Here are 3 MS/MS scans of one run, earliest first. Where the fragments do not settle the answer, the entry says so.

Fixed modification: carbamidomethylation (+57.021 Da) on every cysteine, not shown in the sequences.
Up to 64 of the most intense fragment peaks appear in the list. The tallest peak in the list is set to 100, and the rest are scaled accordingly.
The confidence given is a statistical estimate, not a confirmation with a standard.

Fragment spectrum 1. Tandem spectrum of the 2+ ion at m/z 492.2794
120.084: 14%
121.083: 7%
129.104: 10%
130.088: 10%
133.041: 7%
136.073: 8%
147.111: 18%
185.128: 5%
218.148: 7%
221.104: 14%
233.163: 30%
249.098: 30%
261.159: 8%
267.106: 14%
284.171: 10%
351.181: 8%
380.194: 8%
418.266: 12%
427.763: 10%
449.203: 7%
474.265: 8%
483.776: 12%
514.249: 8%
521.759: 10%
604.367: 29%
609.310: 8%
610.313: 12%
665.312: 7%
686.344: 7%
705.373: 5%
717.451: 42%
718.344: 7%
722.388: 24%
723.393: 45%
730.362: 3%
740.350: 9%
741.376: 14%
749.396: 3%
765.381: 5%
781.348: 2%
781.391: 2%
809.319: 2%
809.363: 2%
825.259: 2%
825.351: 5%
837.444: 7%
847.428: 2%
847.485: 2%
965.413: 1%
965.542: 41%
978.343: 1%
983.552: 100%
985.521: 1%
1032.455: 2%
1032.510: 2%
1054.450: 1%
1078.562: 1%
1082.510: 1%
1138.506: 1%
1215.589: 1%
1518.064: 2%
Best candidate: EHLSVSLAK, 90%
Mods: none
Formula: C43H74N12O14
Calculated monoisotopic mass: 982.5447 Da
Backbone bonds with an ion: 6 of 8
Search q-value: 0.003
From protein: Probable 6-phosphogluconolactonase (LOC101506419, A0A1S2Y3V7)
Location: 83-91
Taxon: Cicer arietinum
Fragment matches: y_1-H2O = 129.104; y_1-NH3 = 130.088; y_1 = 147.111; y_2 = 218.148; b_2-H2O = 249.098; b_2 = 267.106; b_3 = 380.194; y_4 = 418.266; y_8++ = 427.763; p-NH3++ = 483.776; y_6 = 604.367; y_7 = 717.451; b_8 = 837.444; p = 983.552

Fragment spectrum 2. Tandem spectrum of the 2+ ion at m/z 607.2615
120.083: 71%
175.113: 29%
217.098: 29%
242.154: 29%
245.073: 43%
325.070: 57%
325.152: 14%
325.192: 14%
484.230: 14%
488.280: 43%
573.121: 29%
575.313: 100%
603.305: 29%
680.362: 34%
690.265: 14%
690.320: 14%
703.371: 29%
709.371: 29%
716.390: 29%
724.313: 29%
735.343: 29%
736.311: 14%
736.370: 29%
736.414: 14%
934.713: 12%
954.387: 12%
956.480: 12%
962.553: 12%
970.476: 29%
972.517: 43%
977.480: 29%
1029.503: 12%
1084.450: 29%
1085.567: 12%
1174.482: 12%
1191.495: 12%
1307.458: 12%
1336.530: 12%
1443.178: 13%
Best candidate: EDFSCSLAER, 75%; or something else, 25%
Fragment matches: immonium F = 120.083; b_2 = 245.073; y_4 = 488.280; y_5 = 575.313; y_6 = 735.343

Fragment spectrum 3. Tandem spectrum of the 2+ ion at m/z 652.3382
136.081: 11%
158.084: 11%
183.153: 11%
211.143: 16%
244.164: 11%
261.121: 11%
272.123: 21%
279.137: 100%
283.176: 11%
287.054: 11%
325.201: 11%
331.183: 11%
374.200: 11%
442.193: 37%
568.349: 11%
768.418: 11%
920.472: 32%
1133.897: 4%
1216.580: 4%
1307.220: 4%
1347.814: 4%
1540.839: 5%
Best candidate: no confident match

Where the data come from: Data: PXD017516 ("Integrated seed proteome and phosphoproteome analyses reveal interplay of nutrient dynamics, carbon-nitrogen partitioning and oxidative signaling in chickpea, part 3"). The origin of the sample is Cicer arietinum. Digestion of the proteins employed trypsin. Run on TripleTOF 6600.